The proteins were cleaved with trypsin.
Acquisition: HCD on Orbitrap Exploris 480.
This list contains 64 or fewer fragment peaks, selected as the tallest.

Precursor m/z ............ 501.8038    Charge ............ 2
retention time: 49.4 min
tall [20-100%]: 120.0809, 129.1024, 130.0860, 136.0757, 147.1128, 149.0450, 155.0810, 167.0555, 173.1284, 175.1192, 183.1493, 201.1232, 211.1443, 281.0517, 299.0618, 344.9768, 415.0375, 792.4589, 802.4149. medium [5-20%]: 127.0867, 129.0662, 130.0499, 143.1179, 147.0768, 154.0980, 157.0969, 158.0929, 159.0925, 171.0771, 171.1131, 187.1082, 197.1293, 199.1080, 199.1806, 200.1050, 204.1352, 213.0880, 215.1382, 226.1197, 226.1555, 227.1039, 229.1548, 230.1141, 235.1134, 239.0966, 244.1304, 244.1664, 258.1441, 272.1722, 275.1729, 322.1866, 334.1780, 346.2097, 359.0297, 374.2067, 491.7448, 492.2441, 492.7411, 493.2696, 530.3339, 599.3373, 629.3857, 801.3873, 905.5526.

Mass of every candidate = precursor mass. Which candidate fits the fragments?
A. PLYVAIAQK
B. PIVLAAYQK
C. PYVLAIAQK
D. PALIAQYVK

The answer is A, PLYVAIAQK.

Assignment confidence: 99%
Interpreted peaks: y1-H2O (129.1024) | y1-NH3 (130.0860) | Y immonium (136.0757) | y1 (147.1128) | a2 (183.1493) | b2 (211.1443) | y2-NH3 (258.1441) | y2 (275.1729) | int. YVA (334.1780) | y3 (346.2097) | b3 (374.2067) | y5 (530.3339) | y6 (629.3857) | y7 (792.4589) | y8 (905.5526)